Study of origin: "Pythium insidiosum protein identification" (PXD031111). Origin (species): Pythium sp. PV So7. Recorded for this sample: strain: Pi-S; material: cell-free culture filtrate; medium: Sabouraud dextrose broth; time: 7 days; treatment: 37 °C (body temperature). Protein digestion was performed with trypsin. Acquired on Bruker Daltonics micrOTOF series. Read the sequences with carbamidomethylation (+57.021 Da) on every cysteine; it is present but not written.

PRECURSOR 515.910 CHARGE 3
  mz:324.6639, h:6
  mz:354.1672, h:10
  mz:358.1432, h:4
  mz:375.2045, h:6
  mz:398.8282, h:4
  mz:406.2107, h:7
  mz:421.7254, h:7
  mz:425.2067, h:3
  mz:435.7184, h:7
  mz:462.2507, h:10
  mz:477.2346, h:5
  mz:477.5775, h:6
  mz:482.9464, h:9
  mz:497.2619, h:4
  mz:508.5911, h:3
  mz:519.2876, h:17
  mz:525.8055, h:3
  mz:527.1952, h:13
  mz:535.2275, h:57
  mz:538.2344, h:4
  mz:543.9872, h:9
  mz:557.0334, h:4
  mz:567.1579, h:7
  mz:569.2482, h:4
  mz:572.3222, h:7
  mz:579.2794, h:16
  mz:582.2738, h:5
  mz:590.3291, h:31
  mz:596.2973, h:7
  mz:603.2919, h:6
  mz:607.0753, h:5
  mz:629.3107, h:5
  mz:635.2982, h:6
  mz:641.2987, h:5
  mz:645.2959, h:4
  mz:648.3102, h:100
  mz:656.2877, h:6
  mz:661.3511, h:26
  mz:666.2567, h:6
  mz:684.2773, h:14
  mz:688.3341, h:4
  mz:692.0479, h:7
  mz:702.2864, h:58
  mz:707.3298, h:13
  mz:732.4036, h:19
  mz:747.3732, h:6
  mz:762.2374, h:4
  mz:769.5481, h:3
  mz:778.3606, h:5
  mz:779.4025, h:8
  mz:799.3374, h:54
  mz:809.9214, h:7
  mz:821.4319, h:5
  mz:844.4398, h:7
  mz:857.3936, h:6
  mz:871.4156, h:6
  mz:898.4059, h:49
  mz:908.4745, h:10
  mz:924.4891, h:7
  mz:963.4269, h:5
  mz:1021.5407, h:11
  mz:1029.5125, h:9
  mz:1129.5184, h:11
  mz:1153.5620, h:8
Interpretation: unidentified